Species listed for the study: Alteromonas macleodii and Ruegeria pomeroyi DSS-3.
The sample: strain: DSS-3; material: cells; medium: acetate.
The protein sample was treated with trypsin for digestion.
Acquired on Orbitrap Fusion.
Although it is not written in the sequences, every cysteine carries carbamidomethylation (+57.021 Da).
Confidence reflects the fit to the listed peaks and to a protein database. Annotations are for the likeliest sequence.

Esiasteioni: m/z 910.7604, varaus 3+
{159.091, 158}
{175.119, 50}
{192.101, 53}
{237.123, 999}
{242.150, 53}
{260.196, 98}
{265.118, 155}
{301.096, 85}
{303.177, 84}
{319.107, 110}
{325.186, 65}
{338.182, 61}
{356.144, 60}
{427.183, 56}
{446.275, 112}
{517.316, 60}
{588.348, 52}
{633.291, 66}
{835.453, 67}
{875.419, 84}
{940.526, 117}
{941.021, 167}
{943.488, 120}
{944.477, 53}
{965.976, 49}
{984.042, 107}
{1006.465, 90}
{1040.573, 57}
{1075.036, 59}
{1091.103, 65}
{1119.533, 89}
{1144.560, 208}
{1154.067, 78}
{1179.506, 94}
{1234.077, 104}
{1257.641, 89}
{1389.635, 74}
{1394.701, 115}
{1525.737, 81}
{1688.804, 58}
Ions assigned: 260.196 y2 | 446.275 y3 | 517.316 y4 | 588.348 y5 | 943.488 y8 | 1144.560 y10 | 1257.641 y11 | 1394.701 y12 | 1525.737 y13 | 1688.804 y14 | 265.118 b2 | 237.123 a2 | 242.150 internal-LQ | 301.096 internal-CGT-H2O | 319.107 internal-CGT | 338.182 internal-HIS | 356.144 internal-PEE | 427.183 internal-PEEA | 159.091 immonium W
Rank 1: TYCGTFALQYMHISNPEEAAWLK
Match probability: 99%
Mods: only the fixed ones; Mass error: -0.9 ppm; Explained intensity: 62%; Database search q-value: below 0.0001; Protein's organism: Ruegeria pomeroyi; Precursor neutral mass: 2729.259 Da; Residues the ladder does not order: T1-Y2, C3-Q9, S14-N15, P16-E18, L22-K23